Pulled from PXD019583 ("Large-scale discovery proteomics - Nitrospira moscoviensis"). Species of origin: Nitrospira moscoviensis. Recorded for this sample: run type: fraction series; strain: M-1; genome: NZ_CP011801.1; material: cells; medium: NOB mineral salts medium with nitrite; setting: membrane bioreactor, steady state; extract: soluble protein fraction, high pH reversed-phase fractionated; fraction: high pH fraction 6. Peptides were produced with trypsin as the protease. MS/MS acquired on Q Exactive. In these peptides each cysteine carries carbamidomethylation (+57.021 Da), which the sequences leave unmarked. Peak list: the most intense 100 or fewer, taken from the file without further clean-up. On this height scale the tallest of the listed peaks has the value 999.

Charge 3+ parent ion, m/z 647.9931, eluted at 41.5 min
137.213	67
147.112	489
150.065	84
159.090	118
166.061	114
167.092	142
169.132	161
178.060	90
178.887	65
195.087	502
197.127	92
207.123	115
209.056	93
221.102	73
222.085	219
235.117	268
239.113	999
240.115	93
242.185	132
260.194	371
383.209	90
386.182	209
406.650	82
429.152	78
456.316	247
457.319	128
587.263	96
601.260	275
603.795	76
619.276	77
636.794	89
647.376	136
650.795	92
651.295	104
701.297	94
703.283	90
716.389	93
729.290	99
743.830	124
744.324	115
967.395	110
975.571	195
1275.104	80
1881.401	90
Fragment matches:
147.112  y1
159.090  immonium W
169.132  int. PV-CO
197.127  int. PV
207.123  int. HP-CO
221.102  b2-H2O
235.117  int. HP
239.113  b2
240.115  b2+i
242.185  y2-H2O
260.194  y2
383.209  int. VWP
386.182  b3
456.316  y4
457.319  y4+i
601.260  b10^2
650.795  b11^2
651.295  b11^2+i
716.389  int. PHVWPV
743.830  b12^2
967.395  b8
975.571  y8
Proposed sequence: THFNSDQHPHVWPVLK
Conf.: 0.99
Modified residues: none
Theoretical neutral mass: 1940.9646 Da
Error: -3.6 ppm
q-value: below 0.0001
Residues the ladder does not order: T1-H2, N4-H8, P9-H10, P13-V14